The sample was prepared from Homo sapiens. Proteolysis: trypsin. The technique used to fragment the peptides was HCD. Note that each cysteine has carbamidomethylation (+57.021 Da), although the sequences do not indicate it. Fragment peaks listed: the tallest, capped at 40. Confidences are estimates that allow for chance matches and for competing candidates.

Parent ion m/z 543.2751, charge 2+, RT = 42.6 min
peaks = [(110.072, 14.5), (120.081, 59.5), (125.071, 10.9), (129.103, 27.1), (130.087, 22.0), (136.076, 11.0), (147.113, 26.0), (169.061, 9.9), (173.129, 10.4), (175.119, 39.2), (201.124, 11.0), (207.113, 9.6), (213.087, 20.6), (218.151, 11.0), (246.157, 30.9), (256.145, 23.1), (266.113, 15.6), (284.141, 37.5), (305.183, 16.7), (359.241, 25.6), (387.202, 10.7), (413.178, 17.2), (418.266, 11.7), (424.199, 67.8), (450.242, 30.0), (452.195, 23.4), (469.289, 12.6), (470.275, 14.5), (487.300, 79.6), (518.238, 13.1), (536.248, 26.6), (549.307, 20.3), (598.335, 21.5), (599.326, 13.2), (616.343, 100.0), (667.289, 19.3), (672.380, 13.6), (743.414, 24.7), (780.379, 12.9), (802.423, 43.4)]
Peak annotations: 175.119 (y1 +R), 246.157 (y2 +A), 359.241 (y3 +L), 487.300 (y4 +Q), 616.343 (y5 +E), 802.423 (y6 +W), 450.242 (y7 2+ +P), 469.289 (y4-H2O), 470.275 (y4-NH3), 598.335 (y5-H2O), 169.061 (b2-H2O), 266.113 (b3-H2O), 452.195 (b4-H2O), 256.145 (int(PW-CO)), 284.141 (int(PW))
Sequences that fit:
#1 Q[Deamidated]GPWEQLAR - 99%
PTMs: deamidation on Q1; Formula: C48H72N14O15; Theoretical neutral mass: 1084.5302 Da; Matched intensity: 50%; Bond coverage: 7 of 8; Source protein: Protein phosphatase 1 regulatory subunit 15A (PPP1R15A, O75807); Position in protein: 579-587; Organism: Homo sapiens; Order not fixed by the main ion series: Q1-G2